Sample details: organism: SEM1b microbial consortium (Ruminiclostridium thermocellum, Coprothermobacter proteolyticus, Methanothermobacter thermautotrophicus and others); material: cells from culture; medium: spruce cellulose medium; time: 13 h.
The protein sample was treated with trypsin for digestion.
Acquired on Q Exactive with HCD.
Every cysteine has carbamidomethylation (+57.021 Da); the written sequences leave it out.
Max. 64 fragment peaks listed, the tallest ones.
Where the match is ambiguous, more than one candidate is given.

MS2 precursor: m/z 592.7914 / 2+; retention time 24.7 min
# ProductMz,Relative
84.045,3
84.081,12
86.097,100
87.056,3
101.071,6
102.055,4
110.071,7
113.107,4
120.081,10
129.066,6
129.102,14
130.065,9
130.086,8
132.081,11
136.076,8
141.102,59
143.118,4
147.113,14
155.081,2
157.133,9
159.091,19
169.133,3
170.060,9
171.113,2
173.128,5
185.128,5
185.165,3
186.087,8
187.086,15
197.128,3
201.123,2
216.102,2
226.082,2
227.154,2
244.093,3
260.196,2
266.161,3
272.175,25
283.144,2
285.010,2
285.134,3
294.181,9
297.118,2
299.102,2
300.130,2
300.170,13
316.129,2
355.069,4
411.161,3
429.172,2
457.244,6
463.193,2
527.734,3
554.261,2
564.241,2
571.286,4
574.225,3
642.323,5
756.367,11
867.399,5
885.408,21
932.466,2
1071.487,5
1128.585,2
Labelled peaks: 147.113 -> y1+, 294.181 -> y2+, 457.244 -> y3+, 571.286 -> y4+, 642.323 -> y5+, 756.367 -> y6+, 885.408 -> y7+, 1071.487 -> y8+, 300.170 -> b2+, 129.102 -> y1-H2O+, 130.086 -> y1-NH3+, 554.261 -> y4-NH3+, 867.399 -> y7-H2O+, 527.734 -> y8-NH3++, 272.175 -> a2+, 186.087 -> int NA, 226.082 -> int EN-H2O, 244.093 -> int EN, 300.130 -> int NAN, 316.129 -> int WE, 429.172 -> int ENAN, 463.193 -> int NANY, 84.045 -> immonium E-H2O, 84.081 -> immonium K-NH3, 86.097 -> immonium L/I, 87.056 -> immonium N, 102.055 -> immonium E, 120.081 -> immonium F, 136.076 -> immonium Y, 159.091 -> immonium W
Top candidate: LWENANYFK
Chance of being right: 99%
Next best: none found
Mods: none | Chemical formula: C57H77N13O15 | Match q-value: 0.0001 | Species: Coprothermobacter proteolyticus | Neutral mass: 1183.568 Da | Residues the ladder does not order: none